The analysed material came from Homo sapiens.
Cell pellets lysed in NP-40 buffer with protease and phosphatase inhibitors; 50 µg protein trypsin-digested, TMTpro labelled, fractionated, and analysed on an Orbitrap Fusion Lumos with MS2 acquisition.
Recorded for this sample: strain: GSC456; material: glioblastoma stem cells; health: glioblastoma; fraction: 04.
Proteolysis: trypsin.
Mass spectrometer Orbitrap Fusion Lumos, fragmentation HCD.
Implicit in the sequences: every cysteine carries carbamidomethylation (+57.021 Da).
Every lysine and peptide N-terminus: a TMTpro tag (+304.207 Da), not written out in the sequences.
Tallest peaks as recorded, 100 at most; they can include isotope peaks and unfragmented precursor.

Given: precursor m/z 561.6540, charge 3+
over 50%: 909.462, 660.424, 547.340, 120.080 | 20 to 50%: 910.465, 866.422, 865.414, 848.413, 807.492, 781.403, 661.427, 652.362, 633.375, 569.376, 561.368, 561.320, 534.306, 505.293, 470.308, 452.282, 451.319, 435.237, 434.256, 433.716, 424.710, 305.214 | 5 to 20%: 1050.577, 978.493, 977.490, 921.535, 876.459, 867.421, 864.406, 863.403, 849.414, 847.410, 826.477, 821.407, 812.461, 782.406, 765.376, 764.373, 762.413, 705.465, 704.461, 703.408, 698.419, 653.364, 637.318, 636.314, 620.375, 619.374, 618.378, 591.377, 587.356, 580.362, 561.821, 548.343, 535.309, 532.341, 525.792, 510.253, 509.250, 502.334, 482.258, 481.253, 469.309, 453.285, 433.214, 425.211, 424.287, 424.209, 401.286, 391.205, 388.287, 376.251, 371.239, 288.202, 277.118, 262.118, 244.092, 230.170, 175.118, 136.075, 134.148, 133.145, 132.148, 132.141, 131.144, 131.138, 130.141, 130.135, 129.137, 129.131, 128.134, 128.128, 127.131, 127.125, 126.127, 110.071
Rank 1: ELLFNEVVIM[+15.9949]R, 0.99
Chemical formula: C70[13C]7H128N16[15N]2O21S | Bonds covered: 9 of 10 | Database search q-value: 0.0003 | Measured neutral mass: 1681.940 Da | Residues whose order the peaks leave open: I9-M10
Peak identities: y1 at 175.118; y3 at 435.237; y4 at 534.306; y5 at 633.375; y6 at 762.413; y7 at 876.459; b1 at 434.256; b2 at 547.340; b3 at 660.424; b4 at 807.492; b5 at 921.535; b6 at 1050.577; y3-CH4SO at 371.239; y4-CH4SO at 470.308; y5-CH4SO at 569.376; y6-CH4SO at 698.419; y7-CH4SO at 812.461; imm(F) at 120.080; cleaved tag at 305.214; tag reporter at 126.127; tag reporter at 127.125; tag reporter at 127.131; tag reporter at 128.128; tag reporter at 128.134; tag reporter at 129.131; tag reporter at 129.137; tag reporter at 130.135; tag reporter at 130.141; tag reporter at 131.138; tag reporter at 131.144; tag reporter at 132.141; tag reporter at 132.148; tag reporter at 133.145; tag reporter at 134.148; y4 M+1 at 535.309; b2 M+1 at 548.343; b3 M+1 at 661.427